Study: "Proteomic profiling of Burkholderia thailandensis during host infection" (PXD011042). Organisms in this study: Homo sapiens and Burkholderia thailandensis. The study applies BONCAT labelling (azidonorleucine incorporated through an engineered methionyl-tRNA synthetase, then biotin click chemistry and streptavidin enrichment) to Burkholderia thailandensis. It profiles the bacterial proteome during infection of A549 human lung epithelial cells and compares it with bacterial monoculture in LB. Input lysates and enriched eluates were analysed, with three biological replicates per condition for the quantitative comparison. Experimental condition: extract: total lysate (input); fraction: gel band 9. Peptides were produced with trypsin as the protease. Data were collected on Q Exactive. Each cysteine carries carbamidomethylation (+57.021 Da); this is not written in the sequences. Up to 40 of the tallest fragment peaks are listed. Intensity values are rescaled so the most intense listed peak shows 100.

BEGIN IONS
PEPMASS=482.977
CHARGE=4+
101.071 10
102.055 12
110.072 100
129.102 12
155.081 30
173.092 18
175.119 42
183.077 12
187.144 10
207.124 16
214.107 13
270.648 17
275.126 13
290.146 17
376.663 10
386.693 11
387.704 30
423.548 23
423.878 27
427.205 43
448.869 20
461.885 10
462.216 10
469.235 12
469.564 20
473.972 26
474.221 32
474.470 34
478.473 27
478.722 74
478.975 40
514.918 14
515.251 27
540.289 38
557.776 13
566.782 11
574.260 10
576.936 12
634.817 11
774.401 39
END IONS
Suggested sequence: EAADHHHQTQPHLHDR
Probability: 99%
Formula: C80H117N31O26
Matched intensity: 66%
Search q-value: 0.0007
Protein's organism: Burkholderia thailandensis
Residues the ladder does not order: E1-A2, A3-D4, H7-Q10, P11-H12
Ion assignments: 101.071 Q immonium | 102.055 a1 | 110.072 H immonium | 173.092 a2 | 175.119 y1 | 183.077 b2-H2O | 214.107 y3^2+ | 270.648 y4^2+ | 275.126 int. HH | 290.146 y2 | 387.704 y6^2+ | 423.548 y10^3+ | 427.205 y3 | 469.235 y11^3+ | 478.473 p-H2O^4+ | 478.722 p-NH3^4+ | 478.975 p-NH3^4+ 13C | 514.918 y12^3+ | 540.289 y4 | 557.776 y9-NH3^2+ | 576.936 y14^3+ | 634.817 y10^2+ | 774.401 y6